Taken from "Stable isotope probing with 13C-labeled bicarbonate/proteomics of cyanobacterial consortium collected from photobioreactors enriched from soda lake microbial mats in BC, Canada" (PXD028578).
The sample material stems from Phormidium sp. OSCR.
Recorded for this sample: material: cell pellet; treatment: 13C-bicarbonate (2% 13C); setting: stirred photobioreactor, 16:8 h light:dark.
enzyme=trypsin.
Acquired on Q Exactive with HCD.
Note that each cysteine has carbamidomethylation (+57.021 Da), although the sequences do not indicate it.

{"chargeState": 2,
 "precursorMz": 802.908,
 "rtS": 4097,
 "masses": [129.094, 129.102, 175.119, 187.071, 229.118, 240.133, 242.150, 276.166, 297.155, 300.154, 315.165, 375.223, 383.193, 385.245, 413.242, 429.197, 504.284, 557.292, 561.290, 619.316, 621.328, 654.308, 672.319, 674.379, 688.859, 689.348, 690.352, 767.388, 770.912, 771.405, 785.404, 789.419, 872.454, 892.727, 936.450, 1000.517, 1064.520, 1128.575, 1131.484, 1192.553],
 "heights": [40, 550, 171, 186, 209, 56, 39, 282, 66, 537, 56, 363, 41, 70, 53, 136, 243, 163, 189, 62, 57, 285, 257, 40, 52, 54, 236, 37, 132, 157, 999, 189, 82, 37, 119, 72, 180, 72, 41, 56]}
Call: LDALQQM(ox)VADSNKR
ID confidence: confident
Chemical formula: C65H113N21O24S; Intensity explained: 40%; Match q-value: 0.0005; Precursor neutral mass: 1603.801 Da; Residues the ladder does not order: L1-D2, S11-K13
Ion assignments: 175.119: y1, 229.118: b2, 300.154: b3, 385.245: a4, 413.242: b4, 504.284: y4, 619.316: y5, 688.859: y12^2, 690.352: y6, 770.912: prec-CH4SO^2, 771.405: y7-H2O, 789.419: y7, 872.454: y8-CH4SO, 936.450: y8, 1000.517: y9-CH4SO, 1064.520: y9, 1128.575: y10-CH4SO, 1192.553: y10